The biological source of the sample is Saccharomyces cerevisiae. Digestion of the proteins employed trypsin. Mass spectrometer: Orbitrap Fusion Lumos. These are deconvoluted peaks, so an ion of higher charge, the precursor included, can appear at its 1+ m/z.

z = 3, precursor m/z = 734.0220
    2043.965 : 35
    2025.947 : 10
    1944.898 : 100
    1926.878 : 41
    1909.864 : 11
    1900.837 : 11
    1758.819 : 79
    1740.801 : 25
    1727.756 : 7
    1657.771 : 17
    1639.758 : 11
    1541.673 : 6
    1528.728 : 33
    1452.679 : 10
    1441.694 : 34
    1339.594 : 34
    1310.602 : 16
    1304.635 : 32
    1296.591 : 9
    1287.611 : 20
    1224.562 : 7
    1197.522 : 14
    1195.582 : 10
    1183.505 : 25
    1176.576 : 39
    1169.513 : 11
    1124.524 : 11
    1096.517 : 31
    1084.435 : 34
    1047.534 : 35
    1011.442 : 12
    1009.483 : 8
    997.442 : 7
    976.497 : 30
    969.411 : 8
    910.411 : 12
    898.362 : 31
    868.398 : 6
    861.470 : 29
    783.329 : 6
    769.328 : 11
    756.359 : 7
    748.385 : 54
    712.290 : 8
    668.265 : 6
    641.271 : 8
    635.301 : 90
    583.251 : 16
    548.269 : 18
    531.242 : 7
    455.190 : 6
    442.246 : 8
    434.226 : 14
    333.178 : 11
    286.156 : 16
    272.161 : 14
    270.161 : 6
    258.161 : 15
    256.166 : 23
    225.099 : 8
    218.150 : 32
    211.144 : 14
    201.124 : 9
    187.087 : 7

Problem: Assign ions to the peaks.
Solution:
| m/z | ion |
|---|---|
| 218.150 | y2 +AK |
| 333.178 | y3 +D |
| 434.226 | y4 +T |
| 548.269 | y5 +N |
| 635.301 | y6 +S |
| 748.385 | y7 +L |
| 861.470 | y8 +L |
| 976.497 | y9 +D |
| 1047.534 | y10 +A |
| 1176.576 | y11 +E |
| 1304.635 | y12 +Q |
| 1441.694 | y13 +H |
| 1528.728 | y14 +S |
| 1657.771 | y15 +E |
| 1758.819 | y16 +T |
| 1944.898 | y17 +W |
| 2043.965 | y18 +V |
| 256.166 | b3 +GVV |
| 442.246 | b4 +W |
| 1224.562 | b11 |
| 1339.594 | b12 +D |
| 1452.679 | b13 +L |
| 201.124 | y2-NH3 |
| 531.242 | y5-NH3 |
| 1287.611 | y12-NH3 |
| 756.359 | y14-NH3++ |
| 1639.758 | y15-H2O |
| 1740.801 | y16-H2O |
| 1926.878 | y17-H2O |
| 2025.947 | y18-H2O |
| 225.099 | int(SH) |
| 258.161 | int(VW-CO) |
| 286.156 | int(VW) |
| 455.190 | int(TESH) |

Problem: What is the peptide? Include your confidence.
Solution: GVVWTESHQEADLLSNTDAK, 99%

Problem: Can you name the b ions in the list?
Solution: b3, b4, b11, b12 and b13.

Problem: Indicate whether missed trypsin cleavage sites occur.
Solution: None were missed.